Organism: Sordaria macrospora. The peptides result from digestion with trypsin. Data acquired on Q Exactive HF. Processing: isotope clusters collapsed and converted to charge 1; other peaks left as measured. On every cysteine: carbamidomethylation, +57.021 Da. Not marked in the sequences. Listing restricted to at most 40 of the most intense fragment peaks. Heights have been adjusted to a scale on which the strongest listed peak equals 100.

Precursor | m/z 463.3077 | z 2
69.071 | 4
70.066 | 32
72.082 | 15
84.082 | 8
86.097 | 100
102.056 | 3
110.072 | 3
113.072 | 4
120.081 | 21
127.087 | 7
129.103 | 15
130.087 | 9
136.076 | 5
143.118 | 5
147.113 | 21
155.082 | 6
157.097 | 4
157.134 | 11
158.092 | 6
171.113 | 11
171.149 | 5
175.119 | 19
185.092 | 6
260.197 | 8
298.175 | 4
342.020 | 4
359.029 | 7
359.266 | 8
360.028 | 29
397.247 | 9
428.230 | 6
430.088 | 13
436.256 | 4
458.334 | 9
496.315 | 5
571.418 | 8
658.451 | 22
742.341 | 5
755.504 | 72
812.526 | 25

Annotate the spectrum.
ion	m/z
imm L/I	86.097
y(7)	755.504
imm P	70.066
y(8)	812.526
y(6)	658.451
y(1)	147.113
imm V	72.082
y(1)-H2O	129.103
b(2)	171.113
y(4)	458.334
internal PSIV	397.247
y(1)-NH3	130.087
y(5)	571.418
imm K-NH3	84.082
y(3)	359.266
y(2)	260.197
internal GP-CO	127.087
internal PS	185.092
internal GP	155.082
a(2)	143.118
internal PSIVV	496.315
internal PSI	298.175
internal PS-CO	157.097

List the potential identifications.
IGPSIVVLK
ID confidence: firm

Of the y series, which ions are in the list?
y1, y2, y3, y4, y5, y6, y7 and y8.

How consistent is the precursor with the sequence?
Since the calculated m/z is 463.3077, the error works out to 0.0 ppm.

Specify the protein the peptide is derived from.
Orotidine 5'-phosphate decarboxylase (SMACR_07225, A0A8S8ZL45), residues 60 to 68.